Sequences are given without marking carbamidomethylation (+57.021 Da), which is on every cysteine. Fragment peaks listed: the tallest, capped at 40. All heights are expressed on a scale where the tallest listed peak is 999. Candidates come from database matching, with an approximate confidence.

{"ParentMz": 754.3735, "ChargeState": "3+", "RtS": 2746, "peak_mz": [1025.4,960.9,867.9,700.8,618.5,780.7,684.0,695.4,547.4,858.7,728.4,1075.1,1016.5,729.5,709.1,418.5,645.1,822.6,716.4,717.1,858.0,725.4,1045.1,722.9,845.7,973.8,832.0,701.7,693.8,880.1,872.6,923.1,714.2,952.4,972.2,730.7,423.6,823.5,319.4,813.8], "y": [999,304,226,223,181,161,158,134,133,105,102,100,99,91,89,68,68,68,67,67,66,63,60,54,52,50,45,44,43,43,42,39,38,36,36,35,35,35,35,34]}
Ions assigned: no assignments
Candidate: no peptide assigned

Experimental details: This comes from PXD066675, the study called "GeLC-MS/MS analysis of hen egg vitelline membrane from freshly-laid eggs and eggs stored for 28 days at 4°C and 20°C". The sample was taken from Gallus gallus. Sample details: strain: Lohmann Tradition laying hens; material: egg vitelline membrane; time: 0 days (freshly laid); treatment: none (freshly laid). For digestion, trypsin was used. Measurements were performed with LTQ Orbitrap Velos as the instrument. The fragment scans are low resolution (about ±0.5 m/z).